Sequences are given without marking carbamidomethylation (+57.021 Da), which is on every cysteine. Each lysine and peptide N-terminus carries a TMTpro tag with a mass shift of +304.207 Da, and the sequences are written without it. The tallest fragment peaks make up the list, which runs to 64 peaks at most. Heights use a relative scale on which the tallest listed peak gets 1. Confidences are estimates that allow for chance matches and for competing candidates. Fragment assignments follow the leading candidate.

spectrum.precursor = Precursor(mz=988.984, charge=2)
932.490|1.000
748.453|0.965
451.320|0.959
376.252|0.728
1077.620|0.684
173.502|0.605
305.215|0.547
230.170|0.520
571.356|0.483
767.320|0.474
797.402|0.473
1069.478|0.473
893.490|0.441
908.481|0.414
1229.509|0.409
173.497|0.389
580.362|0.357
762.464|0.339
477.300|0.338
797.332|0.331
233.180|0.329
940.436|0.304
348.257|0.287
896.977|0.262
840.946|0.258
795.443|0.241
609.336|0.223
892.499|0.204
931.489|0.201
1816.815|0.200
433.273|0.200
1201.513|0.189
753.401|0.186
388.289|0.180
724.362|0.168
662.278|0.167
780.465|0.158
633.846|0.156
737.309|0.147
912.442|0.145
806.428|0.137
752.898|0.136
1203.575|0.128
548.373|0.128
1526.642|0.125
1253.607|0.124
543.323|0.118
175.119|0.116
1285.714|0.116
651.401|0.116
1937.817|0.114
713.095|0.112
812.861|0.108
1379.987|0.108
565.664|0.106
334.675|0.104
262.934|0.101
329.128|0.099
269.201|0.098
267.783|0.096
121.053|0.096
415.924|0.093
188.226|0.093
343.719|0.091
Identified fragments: 748.45 -> y4 | 451.32 -> y1 | 376.25 -> b1 | 305.22 -> tag ion | 1069.48 -> b7 | 908.48 -> y5 | 1229.51 -> b8 | 580.36 -> y2 | 477.30 -> b2 | 940.44 -> b6 | 348.26 -> a1 | 609.34 -> a3 | 1201.51 -> a8 | 724.36 -> b4 | 912.44 -> a6 | 1526.64 -> b11 | 1253.61 -> y8 | 651.40 -> y3 | 329.13 -> internal CPA
Candidates, best first: {"ATCSSEECPAEK": 0.99}
Mods: only the fixed ones | Theoretical neutral mass: 1975.9476 Da | Explained intensity: 39% | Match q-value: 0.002 | Measured neutral mass: 1975.953 Da | Residues whose order the peaks leave open: C3-S4, S5-E6

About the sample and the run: The sample comes from Rattus norvegicus. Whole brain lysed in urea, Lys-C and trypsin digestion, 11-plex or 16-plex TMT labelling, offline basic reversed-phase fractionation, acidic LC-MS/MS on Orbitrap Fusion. Sample conditions: material: whole brain. Enzyme: trypsin. The fragmentation method was HCD, and the measurements were made on Orbitrap Fusion.